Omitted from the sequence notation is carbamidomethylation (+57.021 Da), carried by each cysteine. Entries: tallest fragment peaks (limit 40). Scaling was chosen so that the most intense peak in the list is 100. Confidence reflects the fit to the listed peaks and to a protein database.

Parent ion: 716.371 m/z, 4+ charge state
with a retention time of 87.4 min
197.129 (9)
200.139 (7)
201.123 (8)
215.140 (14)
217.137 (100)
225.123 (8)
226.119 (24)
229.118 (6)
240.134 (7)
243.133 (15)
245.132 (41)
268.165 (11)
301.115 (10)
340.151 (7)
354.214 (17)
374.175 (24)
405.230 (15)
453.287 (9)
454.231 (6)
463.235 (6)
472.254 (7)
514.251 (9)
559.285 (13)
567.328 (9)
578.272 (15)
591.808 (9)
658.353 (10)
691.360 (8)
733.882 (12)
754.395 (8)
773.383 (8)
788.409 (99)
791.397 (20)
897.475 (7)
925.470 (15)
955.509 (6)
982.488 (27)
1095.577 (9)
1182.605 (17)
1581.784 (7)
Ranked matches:
1) MLELDPQKVNIN(+0.98)GGAVSLGHPIGMSGAR (0.85)
Modified residues: deamidation on N12
Matched intensity: 83%
Bond coverage: 12 of 27
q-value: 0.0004
Source protein: Acetyl-CoA acetyltransferase, mitochondrial (ACAT1, A0ABI7XE45)
Protein positions: 366-393
Taxon: Felis catus
Measured neutral mass: 2861.455 Da
Residues the ladder does not order: M1-L2, L4-D5, P6-N12, G13-A15, G23-R28
Identified fragments: 578.272 (y6), 691.360 (y7), 788.409 (y8), 925.470 (y9), 463.235 (y9++), 982.488 (y10), 1095.577 (y11), 1182.605 (y12), 591.808 (y12++), 733.882 (y16++), 754.395 (y23+++), 245.132 (b2), 374.175 (b3), 1581.784 (b15), 791.397 (b15++), 454.231 (y9-H2O++), 217.137 (a2), 201.123 (SL internal), 215.140 (LE-CO internal), 225.123 (LE-H2O internal), 226.119 (PQ internal), 229.118 (LD internal), 243.133 (LE internal), 268.165 (PIG internal), 301.115 (N(+0.98)GGA internal), 354.214 (PQK internal), 567.328 (PQKVN internal)

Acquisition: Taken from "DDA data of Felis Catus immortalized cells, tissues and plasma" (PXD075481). Sample from Felis catus. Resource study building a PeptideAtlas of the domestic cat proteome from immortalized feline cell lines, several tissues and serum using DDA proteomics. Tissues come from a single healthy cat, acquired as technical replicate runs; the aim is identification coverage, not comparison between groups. Tissue homogenized in 8 M urea, reduced (TCEP), alkylated (iodoacetamide), trypsin digested, C18 cleaned; nanoLC DDA on Q Exactive HF, mostly 4 h gradients, three replicate runs per tissue. Recorded for this sample: material: brain tissue; health: healthy. The proteins were cleaved with trypsin. These are HCD spectra acquired on Q Exactive HF.